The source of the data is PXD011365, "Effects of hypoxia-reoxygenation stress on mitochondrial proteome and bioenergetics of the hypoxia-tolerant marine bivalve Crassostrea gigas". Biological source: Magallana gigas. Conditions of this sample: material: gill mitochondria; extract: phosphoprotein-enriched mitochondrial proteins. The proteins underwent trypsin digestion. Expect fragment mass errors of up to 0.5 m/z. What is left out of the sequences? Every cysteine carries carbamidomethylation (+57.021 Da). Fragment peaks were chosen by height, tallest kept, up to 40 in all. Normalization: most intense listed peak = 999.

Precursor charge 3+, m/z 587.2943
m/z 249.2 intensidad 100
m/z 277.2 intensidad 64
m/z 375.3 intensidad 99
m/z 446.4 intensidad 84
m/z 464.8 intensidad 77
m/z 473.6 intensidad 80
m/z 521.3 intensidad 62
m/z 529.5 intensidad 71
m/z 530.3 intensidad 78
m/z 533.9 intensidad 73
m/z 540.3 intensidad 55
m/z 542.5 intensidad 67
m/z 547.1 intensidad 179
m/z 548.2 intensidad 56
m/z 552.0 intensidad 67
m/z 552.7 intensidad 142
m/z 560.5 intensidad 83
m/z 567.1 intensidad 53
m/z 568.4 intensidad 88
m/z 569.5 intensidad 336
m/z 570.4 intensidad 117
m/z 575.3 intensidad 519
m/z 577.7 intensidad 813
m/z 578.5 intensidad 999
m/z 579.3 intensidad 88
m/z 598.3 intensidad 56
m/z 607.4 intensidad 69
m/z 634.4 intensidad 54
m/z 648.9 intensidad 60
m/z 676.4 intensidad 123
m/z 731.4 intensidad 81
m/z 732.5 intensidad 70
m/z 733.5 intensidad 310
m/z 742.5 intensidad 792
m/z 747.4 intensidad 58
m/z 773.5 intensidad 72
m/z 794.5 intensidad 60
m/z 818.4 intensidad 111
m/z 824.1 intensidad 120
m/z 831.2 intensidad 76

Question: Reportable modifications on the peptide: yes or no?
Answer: Modifications to report: none.

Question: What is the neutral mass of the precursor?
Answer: By the relation M = (m/z − 1.00728) × 3, M is 1758.861 Da.

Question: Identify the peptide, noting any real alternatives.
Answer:
* LYSKPCATYETASLR 0.99

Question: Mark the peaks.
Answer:
a2 249.2
b2 277.2
y3 375.3
y4 446.4
y5-NH3 530.3
y5 547.1
y5+i 548.2
b10^2 607.4
y6 676.4
b6-H2O 731.4
y13-H2O^2 733.5
y13^2 742.5
y14^2 824.1

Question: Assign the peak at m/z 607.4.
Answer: m/z 607.4 is b10^2: the first 10 residues (LYSKPCATYE), charge 2+.

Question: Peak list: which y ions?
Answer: y3, y4, y5, y6, y13 and y14.

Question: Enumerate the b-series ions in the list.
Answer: b2 and b10.